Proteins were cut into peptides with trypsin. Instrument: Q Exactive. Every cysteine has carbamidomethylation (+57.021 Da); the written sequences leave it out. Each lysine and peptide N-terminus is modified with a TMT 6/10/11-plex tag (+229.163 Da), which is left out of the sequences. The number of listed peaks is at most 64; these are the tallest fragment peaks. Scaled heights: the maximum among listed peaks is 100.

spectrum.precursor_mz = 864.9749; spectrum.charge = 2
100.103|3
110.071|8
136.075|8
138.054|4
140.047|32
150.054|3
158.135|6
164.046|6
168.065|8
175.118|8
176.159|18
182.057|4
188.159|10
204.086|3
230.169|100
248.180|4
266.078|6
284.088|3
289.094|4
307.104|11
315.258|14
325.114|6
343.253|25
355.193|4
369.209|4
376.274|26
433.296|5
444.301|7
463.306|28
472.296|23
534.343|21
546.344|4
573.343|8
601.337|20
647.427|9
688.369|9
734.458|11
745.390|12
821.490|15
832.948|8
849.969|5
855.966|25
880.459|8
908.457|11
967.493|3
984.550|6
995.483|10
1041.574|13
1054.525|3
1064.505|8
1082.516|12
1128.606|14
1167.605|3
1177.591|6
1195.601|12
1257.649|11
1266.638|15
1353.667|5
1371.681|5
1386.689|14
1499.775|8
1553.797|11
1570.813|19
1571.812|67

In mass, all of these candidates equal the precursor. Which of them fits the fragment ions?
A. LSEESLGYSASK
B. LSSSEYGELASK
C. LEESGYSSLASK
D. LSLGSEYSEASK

(C)
For the b and y ions, the match counts are 10 for A, 10 for B, 22 for C and 8 for D.

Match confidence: 99%
Ion assignments:
376.27 → y1
463.31 → y2
534.34 → y3
647.43 → y4
734.46 → y5
821.49 → y6
984.55 → y7
1041.57 → y8
1128.61 → y9
1257.65 → y10
1386.69 → y11
343.25 → b1
472.30 → b2
601.34 → b3
688.37 → b4
745.39 → b5
908.46 → b6
995.48 → b7
1082.52 → b8
1195.60 → b9
1266.64 → b10
1353.67 → b11
1064.51 → b8-18
1177.59 → b9-18
315.26 → a1
444.30 → a2
573.34 → a3
880.46 → a6
967.49 → a7
1054.53 → a8
1167.61 → a9
855.97 → precursor-18(2+)
136.08 → imm Y
230.17 → tag ion